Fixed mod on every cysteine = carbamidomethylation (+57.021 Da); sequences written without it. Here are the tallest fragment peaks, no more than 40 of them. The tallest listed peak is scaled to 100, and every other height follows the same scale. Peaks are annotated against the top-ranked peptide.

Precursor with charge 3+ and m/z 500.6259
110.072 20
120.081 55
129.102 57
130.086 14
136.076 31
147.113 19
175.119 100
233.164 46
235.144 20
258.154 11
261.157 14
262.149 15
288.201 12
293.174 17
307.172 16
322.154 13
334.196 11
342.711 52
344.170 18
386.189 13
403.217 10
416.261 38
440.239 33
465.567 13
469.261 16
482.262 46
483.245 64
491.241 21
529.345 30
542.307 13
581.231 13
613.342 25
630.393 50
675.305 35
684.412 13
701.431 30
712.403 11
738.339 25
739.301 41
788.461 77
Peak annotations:
175.119  y1
307.172  b5(2+)
416.261  y3
529.345  y4
542.307  b4
613.342  b5
630.393  y5
684.412  a6
701.431  y6
712.403  b6
788.461  y7
Interpretation: RKQEAVSATIIQR (high, 99%)
Modifications: none
Elemental formula: C63H114N22O20
Theoretical neutral mass: 1498.8580 Da
Mass error: -1.4 ppm
Explained intensity: 35%
Backbone bonds with an ion: 8 of 12
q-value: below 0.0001
Source protein: Sodium channel protein type 7 subunit alpha (Scn7a, B1AYL1)
Protein positions: 1622-1634
Species: Mus musculus
Order taken from the database: R1-E4, I11-Q12

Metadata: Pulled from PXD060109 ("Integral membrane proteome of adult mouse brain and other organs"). Sampled organism(s): Mus musculus. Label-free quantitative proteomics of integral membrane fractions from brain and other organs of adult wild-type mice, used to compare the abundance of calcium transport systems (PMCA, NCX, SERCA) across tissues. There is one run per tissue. Experimental condition: genotype: wild type; material: bladder; extract: integral membrane fraction (carbonate-extracted); time: adult. Digestion was done with trypsin.